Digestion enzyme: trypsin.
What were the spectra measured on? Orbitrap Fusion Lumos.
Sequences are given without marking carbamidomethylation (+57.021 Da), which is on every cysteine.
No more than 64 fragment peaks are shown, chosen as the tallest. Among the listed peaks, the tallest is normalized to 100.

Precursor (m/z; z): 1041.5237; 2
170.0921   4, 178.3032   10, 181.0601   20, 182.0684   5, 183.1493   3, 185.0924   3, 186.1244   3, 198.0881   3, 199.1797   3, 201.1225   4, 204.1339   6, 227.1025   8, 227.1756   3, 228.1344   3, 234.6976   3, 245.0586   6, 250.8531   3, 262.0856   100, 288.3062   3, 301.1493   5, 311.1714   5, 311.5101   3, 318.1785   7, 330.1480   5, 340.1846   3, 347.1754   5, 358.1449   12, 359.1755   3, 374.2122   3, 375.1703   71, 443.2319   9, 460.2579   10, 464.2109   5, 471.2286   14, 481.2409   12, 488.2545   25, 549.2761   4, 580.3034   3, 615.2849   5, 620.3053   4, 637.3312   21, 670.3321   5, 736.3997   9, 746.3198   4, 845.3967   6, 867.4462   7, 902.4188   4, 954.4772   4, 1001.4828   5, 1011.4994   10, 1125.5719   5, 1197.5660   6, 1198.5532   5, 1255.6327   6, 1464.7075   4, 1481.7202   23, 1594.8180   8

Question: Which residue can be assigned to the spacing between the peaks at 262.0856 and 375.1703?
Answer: That is a gap of 113.0847, so it matches leucine or isoleucine (L/I) (residue mass 113.0841).

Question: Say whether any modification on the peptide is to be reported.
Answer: Yes, this peptide has oxidation on M2.

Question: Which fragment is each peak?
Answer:
ion	m/z
y_2	204.13
y_3	318.18
y_4	481.24
y_5	580.30
y_6	637.33
y_7	736.40
y_8	867.45
y_9	954.48
y_10	1011.50
y_12	1255.63
y_14	1481.72
y_15	1594.82
b_2	262.09
b_3	375.17
b_4	488.25
y_2-H2O	186.12
y_3-NH3	301.15
y_4-NH3	464.21
y_6-NH3	620.31
y_14-NH3	1464.71
b_2-CH4SO	198.09
b_2-NH3	245.06
b_3-CH4SO	311.17
b_3-NH3	358.14
b_4-NH3	471.23
a_3	347.18
a_4	460.26
int(II-CO)	199.18
int(PE)	227.10
int(II)	227.18
int(LPE)	340.18
int(M[Oxidation]II)	374.21
int(PEMIGS)	615.28

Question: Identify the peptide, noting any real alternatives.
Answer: NM[Oxidation]IILPEMIGSMVGVYNGK (99%)

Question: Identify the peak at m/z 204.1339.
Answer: The peak at m/z 204.1339 belongs to y_2, i.e. the last 2 residues (GK), charge 1+.

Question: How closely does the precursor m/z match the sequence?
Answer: The m/z calculates to 1041.5252, so the error is -1.5 ppm.

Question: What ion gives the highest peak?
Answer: At m/z 262.0856 the ion is b_2, which denotes the first 2 residues (NM), charge 1+.